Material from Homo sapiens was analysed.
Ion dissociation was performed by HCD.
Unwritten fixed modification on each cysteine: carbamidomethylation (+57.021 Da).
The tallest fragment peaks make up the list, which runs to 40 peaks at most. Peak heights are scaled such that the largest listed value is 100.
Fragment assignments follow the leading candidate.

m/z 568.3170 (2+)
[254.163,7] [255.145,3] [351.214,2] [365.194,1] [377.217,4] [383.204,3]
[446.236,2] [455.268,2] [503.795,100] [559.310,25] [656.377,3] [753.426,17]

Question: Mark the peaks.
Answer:
y4: 446.24
y6: 656.38
y7: 753.43
y7++: 377.22
y8++: 455.27
y9++: 503.80
b3: 383.20
y2-H2O: 254.16
y2-NH3: 255.15
b3-H2O: 365.19
int PRP: 351.21

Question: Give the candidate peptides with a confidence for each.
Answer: EPRPPISSPR
Probability: 99%

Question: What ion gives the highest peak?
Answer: m/z 503.795 is due to y9++, that is, the last 9 residues (PRPPISSPR), charge 2+.

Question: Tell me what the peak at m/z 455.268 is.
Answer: Identity of m/z 455.268: y8++ - the last 8 residues (RPPISSPR), charge 2+.

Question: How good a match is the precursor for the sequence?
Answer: The theoretical value, m/z 568.3146, yields a relative error of +4.3 ppm.

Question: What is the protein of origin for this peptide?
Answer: Rab11 family-interacting protein 1 (RAB11FIP1, Q6WKZ4), residues 522 to 531.